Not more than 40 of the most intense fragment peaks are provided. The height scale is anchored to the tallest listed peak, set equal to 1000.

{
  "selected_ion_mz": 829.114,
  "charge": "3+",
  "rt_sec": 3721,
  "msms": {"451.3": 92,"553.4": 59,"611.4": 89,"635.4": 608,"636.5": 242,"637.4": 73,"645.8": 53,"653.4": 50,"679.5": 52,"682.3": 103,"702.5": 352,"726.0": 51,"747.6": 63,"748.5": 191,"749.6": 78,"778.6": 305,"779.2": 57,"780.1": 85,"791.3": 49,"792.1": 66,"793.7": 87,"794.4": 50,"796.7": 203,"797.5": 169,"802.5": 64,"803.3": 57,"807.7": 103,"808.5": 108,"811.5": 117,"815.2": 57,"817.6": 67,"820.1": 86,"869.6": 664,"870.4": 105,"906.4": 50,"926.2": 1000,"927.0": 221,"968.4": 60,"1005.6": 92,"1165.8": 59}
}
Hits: {"(tmtpro)-RVMLEGDSEEMGVIPSK(tmtpro)": "fairly high, 90%"}
PTMs: a TMTpro tag on the N-terminus and a TMTpro tag on K17
Chemical formula: C94[13C]14H183N23[15N]4O34S2
Calculated mass: 2484.3213 Da
Share of listed intensity explained: 51%
Cleavages seen: 7 of 16
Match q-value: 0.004
Protein match: Disks large homolog 2 (DLG2, Q15700)
Residues: 583-599
Protein's organism: Homo sapiens
Assignments: {"451.3": "y1", "635.4": "y3", "553.4": "b7²⁺", "726.0": "b10²⁺", "791.3": "b11²⁺", "820.1": "b12²⁺", "869.6": "b13²⁺", "926.2": "b14²⁺", "682.3": "y10-NH3²⁺ or y10-H2O²⁺", "748.5": "y4 or y11²⁺", "636.5": "y3 13C"}

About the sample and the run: The biological material was derived from Homo sapiens. Experimental condition: material: retina (macular punch inferior to fovea); mixed in multiplex: post-mortem interval 12 h and 18 h, 7 donors; fraction: high pH fraction 26% acetonitrile. Proteolysis: trypsin. For these measurements the instrument was Orbitrap Eclipse and fragmentation was done by CID. MS2 resolution: low (0.5 m/z tolerance).